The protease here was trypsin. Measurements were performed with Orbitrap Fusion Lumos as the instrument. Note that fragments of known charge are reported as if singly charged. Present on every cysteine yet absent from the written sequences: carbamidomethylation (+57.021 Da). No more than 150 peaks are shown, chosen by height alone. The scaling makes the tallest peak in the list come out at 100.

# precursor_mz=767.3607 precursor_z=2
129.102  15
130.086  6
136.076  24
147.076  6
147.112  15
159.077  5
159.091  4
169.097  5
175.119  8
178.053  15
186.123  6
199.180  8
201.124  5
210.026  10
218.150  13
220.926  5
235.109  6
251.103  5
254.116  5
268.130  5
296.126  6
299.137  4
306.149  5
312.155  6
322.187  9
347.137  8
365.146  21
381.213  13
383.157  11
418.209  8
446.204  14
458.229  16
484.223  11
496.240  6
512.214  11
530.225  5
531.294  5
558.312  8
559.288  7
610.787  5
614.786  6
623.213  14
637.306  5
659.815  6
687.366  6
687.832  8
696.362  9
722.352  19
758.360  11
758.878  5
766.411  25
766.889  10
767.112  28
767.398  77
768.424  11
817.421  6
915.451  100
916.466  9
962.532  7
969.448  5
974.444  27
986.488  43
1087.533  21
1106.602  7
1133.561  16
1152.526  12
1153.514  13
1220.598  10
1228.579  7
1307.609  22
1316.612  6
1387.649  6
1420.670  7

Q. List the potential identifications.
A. EPSSFAPMEHVFR
Reliability: 99%

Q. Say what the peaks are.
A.
915.451	y7+
986.488	y8+
1307.609	y11+
1133.561	y9+
458.229	y7++
758.360	precursor-H2O++
383.157	b4-H2O+
1220.598	y10+
322.187	y2+
558.312	y4+
175.119	y1+
296.126	b3-H2O+
1387.649	y12-NH3+
687.366	y5+
530.225	b5-H2O+
969.448	y8-NH3+
610.787	y10++

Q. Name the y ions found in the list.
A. y1, y2, y4, y5, y7, y8, y9, y10 and y11.

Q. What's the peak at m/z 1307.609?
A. What appears at m/z 1307.609 is y11+, namely the last 11 residues (SSFAPMEHVFR), charge 1+.

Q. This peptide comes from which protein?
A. U3 small nucleolar RNA-associated protein 14 homolog A (Utp14a, Q640M1), residues 164 to 176.

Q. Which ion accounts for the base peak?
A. The ion y7+ gives the peak at m/z 915.451; it corresponds to the last 7 residues (PMEHVFR), charge 1+.